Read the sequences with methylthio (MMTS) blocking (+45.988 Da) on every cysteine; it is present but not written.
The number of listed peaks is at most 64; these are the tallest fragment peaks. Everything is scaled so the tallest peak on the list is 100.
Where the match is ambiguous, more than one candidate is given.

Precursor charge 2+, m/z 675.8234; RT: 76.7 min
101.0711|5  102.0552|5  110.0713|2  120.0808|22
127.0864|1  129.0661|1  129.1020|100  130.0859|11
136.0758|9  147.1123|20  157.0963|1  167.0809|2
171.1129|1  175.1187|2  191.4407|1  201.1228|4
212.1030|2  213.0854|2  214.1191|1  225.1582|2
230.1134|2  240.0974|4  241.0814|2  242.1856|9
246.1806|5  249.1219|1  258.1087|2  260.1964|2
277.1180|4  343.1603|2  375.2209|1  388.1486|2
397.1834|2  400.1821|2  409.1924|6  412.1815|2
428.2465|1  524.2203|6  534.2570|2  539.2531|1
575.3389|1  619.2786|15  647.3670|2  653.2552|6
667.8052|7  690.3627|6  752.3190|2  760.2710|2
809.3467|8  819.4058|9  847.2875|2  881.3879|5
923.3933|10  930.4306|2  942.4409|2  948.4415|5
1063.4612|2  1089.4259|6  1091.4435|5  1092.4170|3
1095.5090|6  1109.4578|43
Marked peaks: y1 at 147.1123; y2 at 260.1964; y3 at 409.1924; y4 at 524.2203; y5 at 653.2552; y6 at 752.3190; y7 at 809.3467; y8 at 923.3933; y10 at 1109.4578; y11++ at 619.2786; b2 at 242.1856; b4 at 428.2465; b9 at 942.4409; b10 at 1091.4435; y1-H2O at 129.1020; y1-NH3 at 130.0859; y10-NH3 at 1092.4170; b2-NH3 at 225.1582; int(ENGV) at 400.1821; imm E at 102.0552
Plausible peptides:
1) LKGENGVEDCLK - 0.99
Modified residues: only the fixed ones
Molecular formula: C55H95N15O20S2
Theoretical neutral mass: 1349.6319 Da
Matched intensity: 63%
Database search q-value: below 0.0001
Protein match: Isoleucine--tRNA ligase, cytoplasmic (ILS1, P09436)
Measured neutral mass: 1349.632 Da

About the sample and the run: The sample is from Saccharomyces cerevisiae. Sample conditions: material: whole cell lysate, affinity pulldown eluate; medium: YPD; time: mid-exponential phase. Digestion enzyme: trypsin. Tandem mass spectra were obtained on Q Exactive.